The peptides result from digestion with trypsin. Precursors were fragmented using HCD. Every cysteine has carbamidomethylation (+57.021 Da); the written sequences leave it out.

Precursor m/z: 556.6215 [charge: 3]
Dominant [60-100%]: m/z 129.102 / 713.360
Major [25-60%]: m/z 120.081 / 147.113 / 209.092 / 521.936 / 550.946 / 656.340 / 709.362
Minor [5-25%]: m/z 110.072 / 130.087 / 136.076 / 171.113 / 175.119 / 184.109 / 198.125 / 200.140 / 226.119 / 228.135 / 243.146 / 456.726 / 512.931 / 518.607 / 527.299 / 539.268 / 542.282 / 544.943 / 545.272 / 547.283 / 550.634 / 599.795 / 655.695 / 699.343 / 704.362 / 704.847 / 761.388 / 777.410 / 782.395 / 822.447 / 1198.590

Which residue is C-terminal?
Lysine, K.

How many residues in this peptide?
Length: 13 residues.

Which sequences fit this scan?
NKNIDNFLNRYEK [confident]

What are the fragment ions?
120.081 = imm F, 129.102 = y1-H2O, 130.087 = y1-NH3, 136.076 = imm Y, 147.113 = y1, 200.140 = int(NI-CO), 226.119 = b2-NH3, 228.135 = int(NI), 243.146 = b2, 518.607 = y12^3, 542.282 = y8^2, 550.946 = prec-NH3^3, 599.795 = y9^2, 656.340 = y10^2, 699.343 = b6, 704.362 = y11-H2O^2, 704.847 = y11-NH3^2, 709.362 = y5, 713.360 = y11^2, 777.410 = y12^2, 822.447 = y6, 1198.590 = y9